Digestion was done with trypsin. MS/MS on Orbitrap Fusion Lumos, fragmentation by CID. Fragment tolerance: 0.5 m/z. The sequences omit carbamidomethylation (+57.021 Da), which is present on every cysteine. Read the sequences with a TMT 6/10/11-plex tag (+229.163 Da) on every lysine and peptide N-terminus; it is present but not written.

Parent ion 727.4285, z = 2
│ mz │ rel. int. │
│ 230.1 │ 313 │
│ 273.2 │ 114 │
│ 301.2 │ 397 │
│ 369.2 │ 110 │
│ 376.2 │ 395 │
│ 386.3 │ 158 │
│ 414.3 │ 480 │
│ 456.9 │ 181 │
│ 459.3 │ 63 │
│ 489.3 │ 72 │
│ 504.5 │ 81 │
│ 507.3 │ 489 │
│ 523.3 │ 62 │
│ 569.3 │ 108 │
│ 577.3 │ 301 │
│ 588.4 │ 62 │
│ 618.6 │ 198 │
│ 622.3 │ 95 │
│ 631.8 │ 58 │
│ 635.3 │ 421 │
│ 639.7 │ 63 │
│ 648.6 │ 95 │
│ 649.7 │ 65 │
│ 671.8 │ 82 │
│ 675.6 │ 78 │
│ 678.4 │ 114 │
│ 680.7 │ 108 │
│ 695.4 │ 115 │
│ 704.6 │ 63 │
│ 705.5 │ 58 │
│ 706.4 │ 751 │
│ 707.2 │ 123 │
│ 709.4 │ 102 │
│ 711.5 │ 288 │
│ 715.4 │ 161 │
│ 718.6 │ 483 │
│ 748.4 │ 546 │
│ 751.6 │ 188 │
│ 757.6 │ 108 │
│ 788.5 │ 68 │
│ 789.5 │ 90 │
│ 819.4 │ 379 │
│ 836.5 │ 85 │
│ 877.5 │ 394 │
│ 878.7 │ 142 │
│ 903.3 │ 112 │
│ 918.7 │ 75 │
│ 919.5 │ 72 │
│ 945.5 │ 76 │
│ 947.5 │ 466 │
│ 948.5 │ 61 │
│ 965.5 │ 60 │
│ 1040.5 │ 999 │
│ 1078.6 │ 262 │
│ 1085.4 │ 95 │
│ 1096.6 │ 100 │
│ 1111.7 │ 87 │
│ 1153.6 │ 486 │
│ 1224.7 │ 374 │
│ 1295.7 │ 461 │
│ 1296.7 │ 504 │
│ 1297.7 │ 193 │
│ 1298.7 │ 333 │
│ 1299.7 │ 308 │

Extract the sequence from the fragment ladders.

A neutral mass of 1452.842 Da follows from the precursor at m/z 727.4285 with charge 2+.

y series | from C-terminus | start H2O + H+ (19.018):
y1 376.2: +357.2 = K(+229.16)
y2 507.3: +131.1 = M
y3 635.3: +128.0 = Q
y4 748.4: +113.1 = L/I
y5 877.5: +129.1 = E
y6 1040.5: +163.0 = Y
y7 1153.6: +113.1 = L/I
Subtracting the last y ion from MH+: 300.2 = A with the terminal +229.16

b series | from N-terminus | start H+ (1.007):
b1 301.2: +300.2 = A with the terminal +229.16
b2 414.3: +113.1 = L/I
b3 577.3: +163.0 = Y
b4 706.4: +129.1 = E
b5 819.4: +113.0 = L/I
b6 947.5: +128.1 = Q
b7 1078.6: +131.1 = M
Gap between the last b ion and the whole peptide (MH+, less water): 357.2 = K(+229.16)

Answer: the peptide is AIYELQMK, with calculated mass 1452.842 Da. Caveat: nothing in these steps tells L from I.

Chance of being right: 99%
Explained peaks:
y1+: 376.2
y2+: 507.3
y3+: 635.3
y4+: 748.4
y5+: 877.5
y6+: 1040.5
y7+: 1153.6
b1+: 301.2
b2+: 414.3
b3+: 577.3
b4+: 706.4
b5+: 819.4
b6+: 947.5
b7+: 1078.6
y2-H2O+: 489.3
a1+: 273.2
a2+: 386.3
parent-H2O++: 718.6
y5+ iso1: 878.7
b6+ iso1: 948.5